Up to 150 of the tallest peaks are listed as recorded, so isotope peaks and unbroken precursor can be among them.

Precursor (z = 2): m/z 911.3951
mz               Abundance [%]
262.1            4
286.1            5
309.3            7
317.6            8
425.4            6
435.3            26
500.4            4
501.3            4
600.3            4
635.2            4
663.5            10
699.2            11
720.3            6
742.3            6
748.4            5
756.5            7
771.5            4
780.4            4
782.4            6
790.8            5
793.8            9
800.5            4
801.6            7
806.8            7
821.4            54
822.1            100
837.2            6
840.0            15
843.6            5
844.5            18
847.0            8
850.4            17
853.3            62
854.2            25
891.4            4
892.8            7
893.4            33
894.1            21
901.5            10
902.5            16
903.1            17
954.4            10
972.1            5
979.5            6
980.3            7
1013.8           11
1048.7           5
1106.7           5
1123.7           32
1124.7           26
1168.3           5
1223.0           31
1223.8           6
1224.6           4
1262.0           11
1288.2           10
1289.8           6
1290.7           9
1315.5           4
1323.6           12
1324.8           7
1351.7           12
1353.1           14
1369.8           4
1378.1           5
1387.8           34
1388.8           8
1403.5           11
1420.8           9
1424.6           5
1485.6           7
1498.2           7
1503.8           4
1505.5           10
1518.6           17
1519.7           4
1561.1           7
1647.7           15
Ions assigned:
435.3,y3
850.4,y7
979.5,y8
1123.7,y10
1223.0,y11
1351.7,y12
1518.6,y13
600.3,b4
699.2,b5
756.5,b6
843.6,b7
1387.8,b12
1647.7,b14
1048.7,y9-H2O
1106.7,y10-NH3
1420.8,y13-H3PO4
286.1,b2-H2O
954.4,b8-H2O
1289.8,b12-H3PO4
902.5,precursor-H2O^2+
1124.7,y10 iso1
1388.8,b12 iso1
1519.7,y13 iso1
Likeliest peptide: RM[Oxidation]S[Phospho]EVGSESTQVPYR, probability 99%
Calculated mass: 1820.7764 Da | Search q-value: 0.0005

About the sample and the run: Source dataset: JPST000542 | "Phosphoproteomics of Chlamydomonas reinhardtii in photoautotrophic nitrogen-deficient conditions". Experimental condition: organism: Chlamydomonas reinhardtii; material: cells; genotype: tar1-1 mutant; medium: photoautotrophic, nitrogen-deficient, air with 5% CO2. Digestion: trypsin. The instrument in this experiment was LTQ Orbitrap. Fragment masses are of low resolution, good to about 0.5 m/z.